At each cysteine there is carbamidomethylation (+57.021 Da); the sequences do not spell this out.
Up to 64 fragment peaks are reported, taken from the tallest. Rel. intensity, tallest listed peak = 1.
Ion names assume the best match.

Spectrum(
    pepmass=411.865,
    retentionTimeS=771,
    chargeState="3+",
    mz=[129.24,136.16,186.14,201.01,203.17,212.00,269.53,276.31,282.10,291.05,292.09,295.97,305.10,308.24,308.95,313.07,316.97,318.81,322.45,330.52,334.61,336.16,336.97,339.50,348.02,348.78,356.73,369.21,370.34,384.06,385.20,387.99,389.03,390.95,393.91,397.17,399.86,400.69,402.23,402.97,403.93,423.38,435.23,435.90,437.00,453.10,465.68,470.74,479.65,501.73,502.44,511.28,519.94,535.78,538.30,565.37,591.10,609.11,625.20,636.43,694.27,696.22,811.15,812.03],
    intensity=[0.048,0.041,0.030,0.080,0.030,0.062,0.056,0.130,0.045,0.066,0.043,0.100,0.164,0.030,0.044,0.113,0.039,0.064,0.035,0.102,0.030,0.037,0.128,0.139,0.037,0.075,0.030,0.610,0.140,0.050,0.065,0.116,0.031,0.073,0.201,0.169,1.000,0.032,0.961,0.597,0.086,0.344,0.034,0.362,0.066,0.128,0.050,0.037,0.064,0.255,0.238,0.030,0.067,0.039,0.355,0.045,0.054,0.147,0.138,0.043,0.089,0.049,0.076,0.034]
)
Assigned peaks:
* 276.31 = y2 +TR
* 423.38 = y3 +F
* 538.30 = y4 +D
* 625.20 = y5 +S
* 313.07 = y5++
* 356.73 = y6++ +S
* 535.78 = y9++ +KET
* 609.11 = b5
* 305.10 = b5++
* 696.22 = b6 +S
* 397.17 = b7-H2O++
Assignment: YKETSSDFTR
Confidence: 0.99
Modifications: none
Formula: C53H80N14O20
Matched intensity: 19%
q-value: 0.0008

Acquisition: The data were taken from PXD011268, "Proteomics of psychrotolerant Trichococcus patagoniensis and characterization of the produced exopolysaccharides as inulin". Sample from Trichococcus patagoniensis. Recorded for this sample: strain: DSM 18806T; material: cells; treatment: growth at 0 °C; extract: French press lysate, in-gel tryptic digest; fraction: gel slice a. Digestion was done with trypsin. The measurements used LTQ Orbitrap as the mass spectrometer and CID for fragmentation. Fragment tolerance: 0.5 m/z.